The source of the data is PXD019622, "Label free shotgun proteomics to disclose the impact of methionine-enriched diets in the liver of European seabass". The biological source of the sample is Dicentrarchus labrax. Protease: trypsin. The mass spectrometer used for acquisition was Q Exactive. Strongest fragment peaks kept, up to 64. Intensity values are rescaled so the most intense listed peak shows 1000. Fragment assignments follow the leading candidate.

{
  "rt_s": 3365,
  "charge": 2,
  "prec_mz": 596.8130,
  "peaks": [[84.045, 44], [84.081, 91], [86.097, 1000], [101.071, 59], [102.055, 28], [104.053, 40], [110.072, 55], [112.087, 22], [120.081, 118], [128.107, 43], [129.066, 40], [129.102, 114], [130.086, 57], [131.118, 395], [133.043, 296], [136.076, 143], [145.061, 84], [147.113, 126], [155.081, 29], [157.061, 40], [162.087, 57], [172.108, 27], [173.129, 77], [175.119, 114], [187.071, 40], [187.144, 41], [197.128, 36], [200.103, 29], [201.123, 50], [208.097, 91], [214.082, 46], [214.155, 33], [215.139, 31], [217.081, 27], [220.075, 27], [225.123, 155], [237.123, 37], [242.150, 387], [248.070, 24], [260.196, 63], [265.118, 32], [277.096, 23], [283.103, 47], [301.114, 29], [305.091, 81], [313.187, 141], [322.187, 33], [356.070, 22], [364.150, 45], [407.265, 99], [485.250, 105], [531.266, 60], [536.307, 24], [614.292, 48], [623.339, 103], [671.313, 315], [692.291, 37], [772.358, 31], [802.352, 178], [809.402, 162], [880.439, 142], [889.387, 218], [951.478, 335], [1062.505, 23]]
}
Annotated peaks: imm(E-H2O) = 84.045, imm(K-NH3) = 84.081, imm(L/I) = 86.097, imm(Q) = 101.071, imm(E) = 102.055, imm(F) = 120.081, int AG = 129.066, y1-H2O = 129.102, y1-NH3 = 130.086, y1 = 147.113, int QA-CO = 172.108, int GE = 187.071, int QA = 200.103, a2 = 214.155, int ES = 217.081, b2-NH3 = 225.123, b2 = 242.150, y2 = 260.196, b3 = 313.187, int SEF = 364.150, y3 = 407.265, y10-H2O²⁺ = 531.266, y4 = 536.307, y5 = 623.339, y7 = 809.402, y8 = 880.439, y9 = 951.478, y10-NH3 = 1062.505
Hits:
- LQAAGESEFLK: firm, 99%
Mass error: -1.8 ppm; Bonds covered: 8 of 10; Protein match: Huntingtin-interacting protein 1-related protein (hip1, A0A8C4DZM6); Protein positions: 424-434; Species: Dicentrarchus labrax; Neutral mass: 1191.611 Da